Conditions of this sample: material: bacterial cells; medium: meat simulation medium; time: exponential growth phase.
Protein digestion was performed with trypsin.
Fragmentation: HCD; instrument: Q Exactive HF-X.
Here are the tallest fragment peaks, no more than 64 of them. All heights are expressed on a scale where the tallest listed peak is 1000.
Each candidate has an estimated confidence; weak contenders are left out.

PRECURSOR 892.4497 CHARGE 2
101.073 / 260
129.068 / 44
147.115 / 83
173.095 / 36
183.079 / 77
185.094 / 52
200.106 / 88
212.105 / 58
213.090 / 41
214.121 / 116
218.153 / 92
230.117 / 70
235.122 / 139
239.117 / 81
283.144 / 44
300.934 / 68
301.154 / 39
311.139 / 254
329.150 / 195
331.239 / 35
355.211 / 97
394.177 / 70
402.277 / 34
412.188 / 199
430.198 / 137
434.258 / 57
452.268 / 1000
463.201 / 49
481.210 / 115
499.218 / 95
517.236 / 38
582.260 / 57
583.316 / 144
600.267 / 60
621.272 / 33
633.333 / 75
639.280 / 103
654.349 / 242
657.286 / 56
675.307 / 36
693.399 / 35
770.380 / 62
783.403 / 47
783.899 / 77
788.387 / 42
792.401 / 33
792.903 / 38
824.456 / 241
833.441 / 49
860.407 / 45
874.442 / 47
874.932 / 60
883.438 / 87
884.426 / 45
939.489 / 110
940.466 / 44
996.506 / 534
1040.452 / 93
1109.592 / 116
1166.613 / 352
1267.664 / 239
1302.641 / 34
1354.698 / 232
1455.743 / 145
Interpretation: EAQTSTGLGDGIAMPHAK
Match probability: 0.99
Formula: C74H122N22O27S | Mass error: +15.6 ppm | Cleavages seen: 14 of 17 | Neutral mass: 1782.885 Da | Order taken from the database: E1-A2, G11-I12, A13-M14
Matched peaks: 101.073 = imm. Q, 147.115 = y1, 173.095 = a2, 183.079 = b2-H2O, 200.106 = AQ internal, 212.105 = QT-H2O internal, 218.153 = y2, 230.117 = QT internal, 235.122 = PH internal, 301.154 = a3, 311.139 = b3-H2O, 329.150 = b3, 355.211 = y3, 412.188 = b4-H2O, 430.198 = b4, 434.258 = y4-H2O, 452.268 = y4, 499.218 = b5-H2O, 517.236 = b5, 600.267 = b6-H2O, 654.349 = y6, 657.286 = b7-H2O, 675.307 = b7, 770.380 = b8-H2O, 783.403 = y16-H2O^2+, 783.899 = y16-NH3^2+, 788.387 = b8, 792.401 = y16^2+, 792.903 = y16^2+ M+1, 824.456 = y8, 883.438 = p-H2O^2+, 939.489 = y9, 996.506 = y10, 1109.592 = y11, 1166.613 = y12, 1267.664 = y13, 1354.698 = y14, 1455.743 = y15